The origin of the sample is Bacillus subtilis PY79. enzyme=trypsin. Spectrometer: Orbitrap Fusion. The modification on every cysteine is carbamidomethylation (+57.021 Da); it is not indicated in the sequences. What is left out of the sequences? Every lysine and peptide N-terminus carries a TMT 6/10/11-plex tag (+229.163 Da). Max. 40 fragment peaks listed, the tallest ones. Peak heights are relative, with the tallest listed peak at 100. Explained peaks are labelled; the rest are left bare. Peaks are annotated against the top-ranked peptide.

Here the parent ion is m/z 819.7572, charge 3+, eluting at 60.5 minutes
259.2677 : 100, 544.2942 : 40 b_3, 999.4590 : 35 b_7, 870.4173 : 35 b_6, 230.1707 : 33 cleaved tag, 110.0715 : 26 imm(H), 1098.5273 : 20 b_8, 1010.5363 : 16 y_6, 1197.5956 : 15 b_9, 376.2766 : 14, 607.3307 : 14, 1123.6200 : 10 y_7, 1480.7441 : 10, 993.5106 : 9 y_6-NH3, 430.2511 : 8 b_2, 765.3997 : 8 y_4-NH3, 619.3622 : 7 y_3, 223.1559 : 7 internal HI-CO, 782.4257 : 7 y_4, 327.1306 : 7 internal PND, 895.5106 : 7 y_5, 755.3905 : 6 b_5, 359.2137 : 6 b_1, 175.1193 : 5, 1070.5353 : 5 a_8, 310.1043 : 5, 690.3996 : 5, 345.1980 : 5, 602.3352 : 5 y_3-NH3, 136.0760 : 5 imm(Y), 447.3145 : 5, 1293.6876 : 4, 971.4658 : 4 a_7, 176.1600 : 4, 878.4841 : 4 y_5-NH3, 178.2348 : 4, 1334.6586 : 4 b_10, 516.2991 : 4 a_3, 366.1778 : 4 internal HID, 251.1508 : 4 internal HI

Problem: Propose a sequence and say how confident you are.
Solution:
- EANPNDEVVHIDLYKEN (confidence 0.99)

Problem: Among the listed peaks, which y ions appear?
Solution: y3, y4, y5, y6 and y7.

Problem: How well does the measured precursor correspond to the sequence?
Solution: Calculated m/z 819.7602 implies an error of -3.7 ppm.

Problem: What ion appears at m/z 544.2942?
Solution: Ion b_3 is the peak at m/z 544.2942: the first 3 residues (EAN), charge 1+.